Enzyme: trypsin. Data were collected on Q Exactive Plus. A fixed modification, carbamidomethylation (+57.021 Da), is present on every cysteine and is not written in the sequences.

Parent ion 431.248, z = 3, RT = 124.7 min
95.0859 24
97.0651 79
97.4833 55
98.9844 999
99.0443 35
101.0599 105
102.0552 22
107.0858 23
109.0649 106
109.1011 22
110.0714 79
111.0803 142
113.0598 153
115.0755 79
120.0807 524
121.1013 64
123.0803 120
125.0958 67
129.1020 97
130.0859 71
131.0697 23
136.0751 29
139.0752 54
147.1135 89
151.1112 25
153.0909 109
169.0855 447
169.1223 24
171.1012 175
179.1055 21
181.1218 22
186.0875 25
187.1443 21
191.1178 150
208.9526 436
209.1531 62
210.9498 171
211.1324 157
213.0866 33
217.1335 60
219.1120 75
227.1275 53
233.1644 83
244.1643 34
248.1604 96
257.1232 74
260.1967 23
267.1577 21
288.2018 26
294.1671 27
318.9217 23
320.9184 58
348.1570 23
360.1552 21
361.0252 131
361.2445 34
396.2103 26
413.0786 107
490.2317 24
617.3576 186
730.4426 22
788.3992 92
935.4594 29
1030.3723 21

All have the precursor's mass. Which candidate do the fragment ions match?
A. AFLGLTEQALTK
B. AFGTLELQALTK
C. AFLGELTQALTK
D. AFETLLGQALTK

Answer: D (AFETLLGQALTK). The b and y ions that match come to 4 for A, 4 for B, 4 for C and 7 for D.

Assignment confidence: near certain
Peak labels: y1 (147.11); y2 (248.16); y3 (361.24); y6 (617.36); y7 (730.44); b2 (219.11); b3 (348.16); y1-H2O (129.10); y1-NH3 (130.09); a2 (191.12); int(GQA) (257.12); imm. E (102.06); imm. F (120.08)